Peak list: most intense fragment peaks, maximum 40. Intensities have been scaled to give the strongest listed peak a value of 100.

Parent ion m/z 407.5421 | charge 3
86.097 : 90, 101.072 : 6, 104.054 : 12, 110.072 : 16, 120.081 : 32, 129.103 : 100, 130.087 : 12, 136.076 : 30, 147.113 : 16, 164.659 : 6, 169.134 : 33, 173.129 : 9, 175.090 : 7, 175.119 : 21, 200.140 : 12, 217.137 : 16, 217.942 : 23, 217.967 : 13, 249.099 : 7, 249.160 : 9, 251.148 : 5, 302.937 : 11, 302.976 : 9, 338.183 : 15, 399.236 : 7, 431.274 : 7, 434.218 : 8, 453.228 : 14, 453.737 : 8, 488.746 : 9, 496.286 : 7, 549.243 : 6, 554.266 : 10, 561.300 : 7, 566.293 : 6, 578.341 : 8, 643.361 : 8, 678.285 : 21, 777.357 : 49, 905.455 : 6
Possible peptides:
  LMAKVEDMQR (prob. 99%)
Elemental formula: C50H89N15O16S2 | Calculated monoisotopic mass: 1219.6053 Da | Error: -0.7 ppm | Share of listed intensity explained: 39% | Backbone bonds with an ion: 8 of 9 | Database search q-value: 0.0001 | Precursor neutral mass: 1219.604 Da | Order not fixed by the main ion series: M8-Q9
Annotated peaks: imm(L/I) at 86.097, imm(Q) at 101.072, imm(M) at 104.054, y1 at 175.119, a2 at 217.137, y3 at 434.218, y7++ at 453.228, y8++ at 488.746, y4 at 549.243, y9++ at 554.266, y5 at 678.285, y6 at 777.357, y7 at 905.455

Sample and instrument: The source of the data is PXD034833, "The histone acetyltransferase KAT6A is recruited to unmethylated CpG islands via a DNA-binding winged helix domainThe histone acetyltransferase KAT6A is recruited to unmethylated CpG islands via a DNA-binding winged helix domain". The specimen is from Homo sapiens. Conditions of this sample: strain: HEK293; material: cells; extract: FLAG immunoprecipitation. Peptides were produced with trypsin as the protease. Acquired on Q Exactive HF with HCD.